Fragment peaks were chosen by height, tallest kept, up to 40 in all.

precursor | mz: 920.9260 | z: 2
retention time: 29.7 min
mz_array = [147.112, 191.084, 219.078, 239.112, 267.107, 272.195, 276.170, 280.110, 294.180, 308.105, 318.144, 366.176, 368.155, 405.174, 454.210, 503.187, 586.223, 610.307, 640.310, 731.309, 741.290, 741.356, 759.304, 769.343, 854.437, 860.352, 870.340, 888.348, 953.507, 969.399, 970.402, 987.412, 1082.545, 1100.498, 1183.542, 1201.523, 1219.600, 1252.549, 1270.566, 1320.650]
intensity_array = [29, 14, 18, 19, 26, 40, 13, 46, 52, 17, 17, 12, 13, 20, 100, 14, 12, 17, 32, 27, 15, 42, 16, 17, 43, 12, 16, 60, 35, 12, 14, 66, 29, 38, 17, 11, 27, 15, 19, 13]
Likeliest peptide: SMSNTTHEVITSVC[Carbamidomethyl]FK
How sure: 0.99
PTMs: carbamidomethylation on C14
Monoisotopic mass: 1839.8495 Da
Source protein: dTTP/UTP pyrophosphatase (Fjoh_2955, A5FFP4)
Location: 102-117
Species: Flavobacterium johnsoniae
Precursor neutral mass: 1839.837 Da
Fragment annotation: y1 147.112 | a2 191.084 | b2 219.078 | internal TH 239.112 | internal HE 267.107 | y2-H2O 276.170 | internal C[Carbamidomethyl]F-CO 280.110 | y2 294.180 | internal C[Carbamidomethyl]F 308.105 | internal HEV 366.176 | internal THE 368.155 | y3 454.210 | b5-H2O 503.187 | y10^2+ 610.307 | y5 640.310 | a7 731.309 | b7-H2O 741.290 | y6 741.356 | b7 759.304 | y7 854.437 | a8 860.352 | b8-H2O 870.340 | b8 888.348 | y8 953.507 | b9-H2O 969.399 | b9-H2O M+1 970.402 | b9 987.412 | y9 1082.545 | b10 1100.498 | b11-H2O 1183.542 | y10 1219.600 | b12-H2O 1270.566 | y11 1320.650

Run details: Derived from Flavobacterium johnsoniae UW101. Recorded for this sample: strain: UW101; material: soluble fraction; extract: SDS-PAGE gel bands, trypsin digest. The proteins were cleaved with trypsin. The mass spectrometer was Orbitrap Fusion Lumos.